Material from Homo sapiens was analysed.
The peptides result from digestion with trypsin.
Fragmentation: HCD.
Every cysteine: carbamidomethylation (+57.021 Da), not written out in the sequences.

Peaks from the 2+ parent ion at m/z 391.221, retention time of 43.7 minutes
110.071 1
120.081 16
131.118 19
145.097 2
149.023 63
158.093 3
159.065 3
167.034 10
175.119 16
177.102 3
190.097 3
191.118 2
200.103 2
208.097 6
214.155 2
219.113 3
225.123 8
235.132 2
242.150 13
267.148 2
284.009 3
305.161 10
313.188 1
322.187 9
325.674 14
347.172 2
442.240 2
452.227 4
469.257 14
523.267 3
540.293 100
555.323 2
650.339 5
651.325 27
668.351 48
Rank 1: IQAFFR
Estimated probability: 99%
Modifications: none | Theoretical neutral mass: 780.4283 Da | From protein: Ras GTPase-activating-like protein IQGAP3 (IQGAP3, Q86VI3) | Residues: 827-832 | Species: Homo sapiens
Peak annotations:
ion	m/z
imm(F)	120.081
y1-NH3	158.093
y1	175.119
internal-AF-CO	191.118
internal-QA	200.103
a2	214.155
internal-AF	219.113
b2-NH3	225.123
b2	242.150
y2-NH3	305.161
b3	313.188
y2	322.187
internal-QAF	347.172
b4-H2O	442.240
y3-NH3	452.227
y3	469.257
y4-NH3	523.267
y4	540.293
y5-NH3	651.325
y5	668.351